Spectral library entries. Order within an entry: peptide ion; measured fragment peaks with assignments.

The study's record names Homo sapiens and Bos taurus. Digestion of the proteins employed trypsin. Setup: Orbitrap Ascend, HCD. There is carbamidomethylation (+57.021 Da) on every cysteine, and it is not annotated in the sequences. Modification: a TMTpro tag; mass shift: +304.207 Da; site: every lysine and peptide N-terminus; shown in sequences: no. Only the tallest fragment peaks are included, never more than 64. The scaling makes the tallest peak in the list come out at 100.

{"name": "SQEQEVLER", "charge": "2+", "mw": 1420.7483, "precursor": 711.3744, "peak_list": [[175.116, 14, "y1"], [230.167, 7], [305.205, 4], [392.244, 4, "b1"], [400.220, 3, "y3-NH3"], [453.728, 4], [516.315, 3, "y4"], [520.308, 4, "b2"], [649.341, 3, "b3"], [691.346, 4], [702.371, 7, "parent-H2O++"], [702.876, 7, "parent-NH3++"], [703.364, 4], [906.433, 6, "b5"], [979.425, 3], [988.493, 6, "b6-NH3"], [1005.508, 4, "b6"], [1192.559, 7], [1247.628, 7, "b8"], [1249.603, 7], [1265.712, 5], [1266.635, 100], [1295.606, 8], [1296.693, 3]]}
Match probability: 99%

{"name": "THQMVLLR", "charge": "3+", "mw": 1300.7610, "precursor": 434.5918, "peak_list": [[150.099, 8], [158.092, 16, "y1-NH3"], [175.117, 77, "y1"], [179.097, 8], [203.119, 9], [207.640, 23], [221.639, 10], [230.170, 19], [236.155, 8], [258.162, 53], [258.668, 11], [271.178, 15, "y2-NH3"], [272.162, 25, "b2++"], [280.675, 53], [288.202, 18, "y2"], [305.211, 35, "whole tag"], [322.197, 19], [323.223, 51], [336.190, 98, "b3++"], [359.211, 20], [362.238, 12], [371.222, 33], [378.263, 16, "a1"], [384.252, 8, "y3-NH3"], [388.248, 19], [401.286, 39, "y3"], [401.705, 19, "b4++"], [404.265, 11], [405.265, 15], [406.259, 88, "b1"], [407.253, 9], [428.916, 43, "parent-NH3+++"], [437.254, 15], [440.283, 10], [442.267, 27], [449.259, 10], [451.322, 15], [455.275, 10], [493.805, 29], [499.302, 11], [500.347, 64, "y4"], [501.360, 11], [515.319, 28, "a2"], [519.335, 13], [525.302, 13, "b2-H2O"], [527.980, 17], [541.816, 17], [542.307, 9], [543.314, 76, "b2"], [545.276, 10], [547.315, 30], [565.315, 21], [573.349, 42], [573.835, 33], [614.380, 10], [631.392, 100, "y5"], [632.384, 31], [712.426, 32], [713.413, 18], [741.432, 9], [742.434, 23, "y6-NH3"], [759.446, 54, "y6"], [938.515, 12], [990.544, 12]]}
Match probability: 99%